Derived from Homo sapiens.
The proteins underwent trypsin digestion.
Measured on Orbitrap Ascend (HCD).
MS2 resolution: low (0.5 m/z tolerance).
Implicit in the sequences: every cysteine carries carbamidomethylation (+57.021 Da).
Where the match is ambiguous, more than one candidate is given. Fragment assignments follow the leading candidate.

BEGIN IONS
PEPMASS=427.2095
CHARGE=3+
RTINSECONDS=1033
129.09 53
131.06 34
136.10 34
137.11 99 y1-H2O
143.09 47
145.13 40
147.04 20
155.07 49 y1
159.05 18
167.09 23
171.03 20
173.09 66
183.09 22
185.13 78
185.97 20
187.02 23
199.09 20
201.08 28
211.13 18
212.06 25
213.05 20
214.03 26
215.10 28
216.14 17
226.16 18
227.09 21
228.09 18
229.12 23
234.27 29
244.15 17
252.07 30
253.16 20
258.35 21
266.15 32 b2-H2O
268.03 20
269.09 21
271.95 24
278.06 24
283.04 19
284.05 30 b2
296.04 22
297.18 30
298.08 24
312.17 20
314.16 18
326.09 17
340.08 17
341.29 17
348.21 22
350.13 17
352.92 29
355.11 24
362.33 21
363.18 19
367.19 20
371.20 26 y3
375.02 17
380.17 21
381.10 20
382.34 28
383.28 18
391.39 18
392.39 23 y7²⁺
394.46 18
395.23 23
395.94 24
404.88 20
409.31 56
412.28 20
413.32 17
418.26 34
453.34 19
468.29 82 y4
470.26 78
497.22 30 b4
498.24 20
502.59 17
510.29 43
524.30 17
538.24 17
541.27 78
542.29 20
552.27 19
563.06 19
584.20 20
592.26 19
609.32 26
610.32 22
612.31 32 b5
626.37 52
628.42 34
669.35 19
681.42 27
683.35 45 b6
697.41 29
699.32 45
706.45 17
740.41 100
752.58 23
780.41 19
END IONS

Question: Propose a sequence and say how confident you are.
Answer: K(+8)M(ox)VNDAEPDTK(+8)
Assignment confidence: 99%
Also possible: nothing close

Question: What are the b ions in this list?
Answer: b2, b4, b5 and b6.

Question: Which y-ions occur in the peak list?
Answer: y1, y3, y4 and y7.

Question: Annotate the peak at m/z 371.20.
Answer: The ion at m/z 371.20 is y3, corresponding to the last 3 residues (DTK), charge 1+.

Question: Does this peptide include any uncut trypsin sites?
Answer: Missed sites: 0.